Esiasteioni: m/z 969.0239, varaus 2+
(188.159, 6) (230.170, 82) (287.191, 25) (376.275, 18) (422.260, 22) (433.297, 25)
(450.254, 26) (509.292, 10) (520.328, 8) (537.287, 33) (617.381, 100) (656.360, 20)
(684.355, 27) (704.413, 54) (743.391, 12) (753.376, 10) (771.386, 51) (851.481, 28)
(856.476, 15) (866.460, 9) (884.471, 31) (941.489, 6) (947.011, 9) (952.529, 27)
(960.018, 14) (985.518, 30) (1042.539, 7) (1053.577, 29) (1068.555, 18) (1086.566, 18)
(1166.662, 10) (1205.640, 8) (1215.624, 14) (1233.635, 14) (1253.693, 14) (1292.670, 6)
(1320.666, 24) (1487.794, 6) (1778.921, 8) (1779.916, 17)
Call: [+229.1629]-GYSFSLTTFSPSGK[+229.1629], probability 99%
Modifications: a TMT 6/10/11-plex tag on the N-terminus and a TMT 6/10/11-plex tag on K14
Chemical formula: C84[13C]8H139N17[15N]2O26
Matched intensity: 94%
Backbone bonds with an ion: 13 of 13
Taxon: Rattus norvegicus
Assignments:
ion	m/z
y4	617.38
whole tag	230.17
y5	704.41
b5	771.39
b3	537.29
b6	884.47
b7	985.52
y8	1053.58
y6	851.48
b4	684.36
y7	952.53
b2	450.25
b1	287.19
y2	433.30
b10	1320.67
a2	422.26
a4	656.36
y1	376.28
b8-H2O	1068.56
b8	1086.57
a6	856.48
y10	1253.69
prec-H2O^2	960.02
b9	1233.64
b9-H2O	1215.62
a5	743.39
a3	509.29
y9	1166.66
b5-H2O	753.38
b6-H2O	866.46
a9	1205.64
y3	520.33
y12	1487.79
a10	1292.67

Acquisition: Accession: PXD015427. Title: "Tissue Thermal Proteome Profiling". Species: Rattus norvegicus. Peptides were generated by digestion with trypsin. How were the spectra acquired? On Q Exactive, using HCD.